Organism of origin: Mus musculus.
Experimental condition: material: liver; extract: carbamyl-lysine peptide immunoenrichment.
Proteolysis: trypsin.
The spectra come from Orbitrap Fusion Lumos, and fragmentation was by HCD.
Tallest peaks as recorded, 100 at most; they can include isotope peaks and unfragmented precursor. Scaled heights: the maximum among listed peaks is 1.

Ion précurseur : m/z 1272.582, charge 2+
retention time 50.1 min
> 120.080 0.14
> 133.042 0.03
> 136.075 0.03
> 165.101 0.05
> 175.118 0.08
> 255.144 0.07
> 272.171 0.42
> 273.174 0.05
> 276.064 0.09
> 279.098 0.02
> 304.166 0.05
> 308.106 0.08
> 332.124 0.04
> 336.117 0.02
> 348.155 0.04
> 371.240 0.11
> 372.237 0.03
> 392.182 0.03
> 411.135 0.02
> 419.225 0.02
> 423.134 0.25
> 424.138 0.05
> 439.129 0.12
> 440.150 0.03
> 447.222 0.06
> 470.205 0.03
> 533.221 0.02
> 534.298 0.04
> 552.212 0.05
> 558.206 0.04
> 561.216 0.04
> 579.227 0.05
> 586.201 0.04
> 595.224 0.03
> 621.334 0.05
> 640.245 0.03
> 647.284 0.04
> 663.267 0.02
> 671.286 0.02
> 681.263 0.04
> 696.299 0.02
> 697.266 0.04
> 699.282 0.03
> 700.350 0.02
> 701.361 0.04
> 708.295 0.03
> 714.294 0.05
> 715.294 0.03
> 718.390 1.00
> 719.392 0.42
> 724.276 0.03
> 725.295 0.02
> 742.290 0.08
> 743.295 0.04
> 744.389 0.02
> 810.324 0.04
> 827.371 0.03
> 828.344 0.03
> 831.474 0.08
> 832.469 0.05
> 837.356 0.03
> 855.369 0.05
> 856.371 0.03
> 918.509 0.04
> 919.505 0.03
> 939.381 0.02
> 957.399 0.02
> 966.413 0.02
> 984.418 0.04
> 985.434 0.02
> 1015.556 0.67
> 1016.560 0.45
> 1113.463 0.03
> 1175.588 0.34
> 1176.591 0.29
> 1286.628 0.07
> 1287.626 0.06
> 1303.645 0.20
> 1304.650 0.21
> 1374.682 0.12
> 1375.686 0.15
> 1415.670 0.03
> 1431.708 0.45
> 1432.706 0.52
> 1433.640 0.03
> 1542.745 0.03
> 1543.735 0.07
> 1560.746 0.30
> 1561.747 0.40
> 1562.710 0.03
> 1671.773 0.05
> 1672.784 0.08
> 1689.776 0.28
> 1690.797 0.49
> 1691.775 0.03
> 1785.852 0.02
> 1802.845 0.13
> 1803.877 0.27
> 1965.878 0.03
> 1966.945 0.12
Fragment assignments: 120.080 imm(F), 133.042 imm(C(cam)), 136.075 imm(Y), 175.118 y1, 255.144 y2-NH3, 272.171 y2, 273.174 y2 isotope, 276.064 int. C[+57.0215]D, 279.098 int. DY, 304.166 b3, 308.106 int. FC[+57.0215], 348.155 int. PSY, 371.240 y3, 392.182 int. DYL, 423.134 int. FC[+57.0215]D, 424.138 int. FC[+57.0215]D isotope, 439.129 int. C[+57.0215]DY, 447.222 int. PSYV, 534.298 y4, 552.212 int. C[+57.0215]DYL, 561.216 b5-H2O, 579.227 b5, 621.334 y5, 701.361 y6-NH3, 714.294 a6, 715.294 a6 isotope, 718.390 y6, 719.392 y6 isotope, 724.276 b6-H2O, 742.290 b6, 743.295 b6 isotope, 827.371 a7, 831.474 y7, 832.469 y7 isotope, 837.356 b7-H2O, 855.369 b7, 856.371 b7 isotope, 918.509 y8, 919.505 y8 isotope, 966.413 b8-H2O, 984.418 b8, 1015.556 y9, 1016.560 y9 isotope, 1113.463 b9, 1175.588 y10, 1176.591 y10 isotope, 1286.628 y11-NH3, 1287.626 y11-NH3 isotope, 1303.645 y11, 1304.650 y11 isotope, 1374.682 y12, 1375.686 y12 isotope, 1431.708 y13, 1432.706 y13 isotope, 1542.745 y14-H2O, 1543.735 y14-NH3, 1560.746 y14, 1561.747 y14 isotope, 1671.773 y15-H2O, 1672.784 y15-NH3, 1689.776 y15, 1785.852 y16-NH3, 1802.845 y16
ID: GVFC[+57.0215]DYLEEGAQC[+57.0215]PSLPSYVPR (confident, 99%)
Elemental formula: C112H166N28O36S2; Matched intensity: 82%; Bond coverage: 18 of 21; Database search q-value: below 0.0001; Source protein: UDP-glucuronosyltransferase 1A9 (Ugt1a9, Q62452); Position in protein: 169-190